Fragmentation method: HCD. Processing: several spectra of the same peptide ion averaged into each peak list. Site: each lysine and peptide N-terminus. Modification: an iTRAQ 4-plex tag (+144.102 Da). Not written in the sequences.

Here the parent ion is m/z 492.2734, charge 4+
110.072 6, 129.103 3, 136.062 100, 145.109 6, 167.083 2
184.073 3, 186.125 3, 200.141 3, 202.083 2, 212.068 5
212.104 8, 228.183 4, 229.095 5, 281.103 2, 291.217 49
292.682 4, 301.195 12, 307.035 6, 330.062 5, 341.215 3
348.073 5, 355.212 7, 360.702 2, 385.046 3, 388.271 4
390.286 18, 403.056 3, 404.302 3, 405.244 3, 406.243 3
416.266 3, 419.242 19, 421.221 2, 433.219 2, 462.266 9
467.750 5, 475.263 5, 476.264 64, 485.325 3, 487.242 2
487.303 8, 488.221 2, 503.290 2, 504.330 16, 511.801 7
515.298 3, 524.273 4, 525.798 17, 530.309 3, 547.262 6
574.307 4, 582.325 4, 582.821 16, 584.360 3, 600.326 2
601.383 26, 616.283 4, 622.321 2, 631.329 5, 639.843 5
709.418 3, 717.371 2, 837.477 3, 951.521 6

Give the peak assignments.
b5^2+ = 476.26, y1 = 291.22, y4 = 601.38, b4^2+ = 419.24, y2 = 390.29, b6^2+ = 525.80, b7^2+ = 582.82, y3 = 504.33, y4^2+ = 301.20, internal PN = 212.10, y3-NH3 = 487.30, b3^2+ = 355.21, tag ion = 145.11, b5 = 951.52, b8^2+ = 639.84, b5-NH3^2+ = 467.75, b8-NH3^2+ = 631.33, internal NN = 229.10, y4-NH3^2+ = 292.68, b7-NH3^2+ = 574.31, b4 = 837.48, internal NS-H2O = 184.07, b3 = 709.42, y4-NH3 = 584.36, internal NS = 202.08

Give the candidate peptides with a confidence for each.
  KYEQNVNNSPNVK	0.99